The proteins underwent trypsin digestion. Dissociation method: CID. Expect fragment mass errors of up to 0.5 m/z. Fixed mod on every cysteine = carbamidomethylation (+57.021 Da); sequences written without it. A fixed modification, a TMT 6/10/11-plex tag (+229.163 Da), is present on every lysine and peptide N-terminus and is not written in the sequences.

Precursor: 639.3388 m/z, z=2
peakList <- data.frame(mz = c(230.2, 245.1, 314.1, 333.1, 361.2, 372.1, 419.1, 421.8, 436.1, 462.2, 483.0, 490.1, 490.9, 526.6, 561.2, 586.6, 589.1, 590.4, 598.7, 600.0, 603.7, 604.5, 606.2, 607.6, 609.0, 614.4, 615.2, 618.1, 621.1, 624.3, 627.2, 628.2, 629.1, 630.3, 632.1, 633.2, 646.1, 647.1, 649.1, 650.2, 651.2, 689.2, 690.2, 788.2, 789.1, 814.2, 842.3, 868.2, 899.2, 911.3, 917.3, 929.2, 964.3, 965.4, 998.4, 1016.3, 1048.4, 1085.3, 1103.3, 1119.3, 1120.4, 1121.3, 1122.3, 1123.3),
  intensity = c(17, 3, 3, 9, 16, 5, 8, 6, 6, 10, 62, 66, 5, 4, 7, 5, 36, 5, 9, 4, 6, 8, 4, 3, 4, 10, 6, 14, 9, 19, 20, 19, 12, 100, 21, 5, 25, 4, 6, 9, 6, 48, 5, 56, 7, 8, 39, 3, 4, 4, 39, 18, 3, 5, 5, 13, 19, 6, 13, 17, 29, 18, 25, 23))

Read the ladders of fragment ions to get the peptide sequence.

The precursor, m/z 639.3388 with charge state 2+, has neutral mass 1276.663 Da.

Take water plus a proton (19.018) as the start and read the y series from the C-terminus:
y 436.1: +417.1 = a gap of unknown composition
y 632.1: +196.0 = a gap that may be P + V (this step gives no order)
y 689.2: +57.1 = G
y 788.2: +99.0 = V
y 917.3: +129.1 = E
Spacing between the final y ion and MH+: 360.4 = M with the terminal +229.16

From a start of one proton (1.007), the b ions read from the N-terminal end:
b1 361.2: +360.2 = M with the terminal +229.16
b2 490.1: +128.9 = E
b3 589.1: +99.0 = V
b4 646.1: +57.0 = G
b6 842.3: +196.2 = a gap that may be P + V (this step gives no order)
b7 929.2: +86.9 = S
b8 1016.3: +87.1 = S
b9 1103.3: +87.0 = S
Remaining mass between the last b ion and MH+ - H2O: 156.4 = R

So far the sequence reads MEVG{196.2}SSSR, with masses in place of the unread parts.

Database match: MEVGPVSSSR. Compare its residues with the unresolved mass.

PV accounts for the 196.2 gap (calc. 196.121).
Total: 1276.665 Da calculated, 1276.663 Da from the precursor.

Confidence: 0.99
Annotated peaks: 436.1: y4, 632.1: y6, 689.2: y7, 788.2: y8, 917.3: y9, 361.2: b1, 490.1: b2, 589.1: b3, 646.1: b4, 842.3: b6, 929.2: b7, 1016.3: b8, 1103.3: b9, 899.2: y9-H2O, 911.3: b7-H2O, 998.4: b8-H2O, 1085.3: b9-H2O, 333.1: a1, 462.2: a2, 561.2: a3, 618.1: a4, 630.3: precursor-H2O^2+, 633.2: y6 isotope, 647.1: b4 isotope, 690.2: y7 isotope, 789.1: y8 isotope